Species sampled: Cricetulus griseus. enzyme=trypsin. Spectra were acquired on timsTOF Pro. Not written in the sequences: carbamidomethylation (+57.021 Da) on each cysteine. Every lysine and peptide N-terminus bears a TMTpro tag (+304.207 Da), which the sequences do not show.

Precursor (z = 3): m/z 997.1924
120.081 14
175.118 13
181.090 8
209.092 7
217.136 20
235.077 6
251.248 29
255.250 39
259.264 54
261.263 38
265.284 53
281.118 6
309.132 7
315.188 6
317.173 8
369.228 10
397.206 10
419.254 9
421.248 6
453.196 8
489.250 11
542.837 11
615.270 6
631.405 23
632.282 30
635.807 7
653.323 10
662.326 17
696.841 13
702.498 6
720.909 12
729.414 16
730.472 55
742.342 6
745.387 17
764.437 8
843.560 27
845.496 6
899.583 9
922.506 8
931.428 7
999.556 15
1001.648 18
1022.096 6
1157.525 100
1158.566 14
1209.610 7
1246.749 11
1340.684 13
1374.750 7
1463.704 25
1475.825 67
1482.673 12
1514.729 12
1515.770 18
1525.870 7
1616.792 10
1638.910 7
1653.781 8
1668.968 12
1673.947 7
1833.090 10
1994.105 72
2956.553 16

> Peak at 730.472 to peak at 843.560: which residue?
The gap comes to 113.088. The residue that fits is leucine or isoleucine (L/I), residue mass 113.084.

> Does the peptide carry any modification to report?
None to report.

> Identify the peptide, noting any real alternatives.
NVLVIGTTGSQTPFLPEGELPECAR
Estimated probability: 99%
Not ruled out: n/a

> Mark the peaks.
175.118 [y1]; 632.282 [y5]; 931.428 [y8]; 1157.525 [y10]; 635.807 [y11++]; 1514.729 [y13]; 419.254 [b1]; 631.405 [b3]; 730.472 [b4]; 843.560 [b5]; 1001.648 [b7]; 1246.749 [b10]; 1475.825 [b12]; 397.206 [int LPEG]; 120.081 [imm(F)]

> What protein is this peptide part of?
DNA-damage inducible protein 2 (LOC100753562, A0A8C2QPC3), residues 339 to 363; the same sequence is also encoded elsewhere (other genes: 1).

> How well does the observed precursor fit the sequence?
The calculated m/z is 997.1923, so the error is +0.1 ppm.

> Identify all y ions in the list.
y1, y5, y8, y10, y11 and y13.